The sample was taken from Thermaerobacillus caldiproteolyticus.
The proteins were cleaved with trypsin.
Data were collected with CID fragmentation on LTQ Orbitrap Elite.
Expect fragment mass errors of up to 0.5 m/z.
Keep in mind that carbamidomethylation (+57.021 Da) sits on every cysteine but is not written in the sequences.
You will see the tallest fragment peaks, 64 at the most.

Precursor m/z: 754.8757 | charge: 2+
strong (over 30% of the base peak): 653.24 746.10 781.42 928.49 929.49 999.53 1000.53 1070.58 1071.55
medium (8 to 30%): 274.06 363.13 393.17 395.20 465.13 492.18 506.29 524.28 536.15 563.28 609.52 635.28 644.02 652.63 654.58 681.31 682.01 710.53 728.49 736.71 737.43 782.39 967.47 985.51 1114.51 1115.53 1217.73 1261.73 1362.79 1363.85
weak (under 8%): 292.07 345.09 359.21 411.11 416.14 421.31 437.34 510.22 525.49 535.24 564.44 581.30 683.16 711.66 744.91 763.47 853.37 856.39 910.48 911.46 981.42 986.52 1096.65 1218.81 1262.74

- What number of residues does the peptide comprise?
  Its length is 13 residues.

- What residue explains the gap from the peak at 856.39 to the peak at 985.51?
  Here the gap is 129.12, a match for glutamate (E) with its residue mass of 129.04.

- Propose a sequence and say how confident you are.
  FGSFAAFKEEFTK
Chance of being right: 99%
Alternatives: nothing close

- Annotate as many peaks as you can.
  395.20 [y(3)], 524.28 [y(4)], 653.24 [y(5)], 781.42 [y(6)], 928.49 [y(7)], 999.53 [y(8)], 1070.58 [y(9)], 1217.73 [y(10)], 609.52 [y(10)++], 681.31 [y(12)++], 292.07 [b(3)], 510.22 [b(5)], 581.30 [b(6)], 728.49 [b(7)], 856.39 [b(8)], 985.51 [b(9)], 1114.51 [b(10)], 1261.73 [b(11)], 1362.79 [b(12)], 506.29 [y(4)-H2O], 635.28 [y(5)-H2O], 763.47 [y(6)-H2O], 910.48 [y(7)-H2O], 981.42 [y(8)-H2O], 644.02 [y(11)-H2O++], 274.06 [b(3)-H2O], 421.31 [b(4)-H2O], 492.18 [b(5)-H2O], 563.28 [b(6)-H2O], 967.47 [b(9)-H2O], 1096.65 [b(10)-H2O], 411.11 [a(4)], 746.10 [p-H2O++], 564.44 [b(6)-H2O isotope], 782.39 [y(6) isotope], 929.49 [y(7) isotope], 986.52 [b(9) isotope], 1000.53 [y(8) isotope], 1071.55 [y(9) isotope], 1115.53 [b(10) isotope], 1218.81 [y(10) isotope], 1262.74 [b(11) isotope], 1363.85 [b(12) isotope]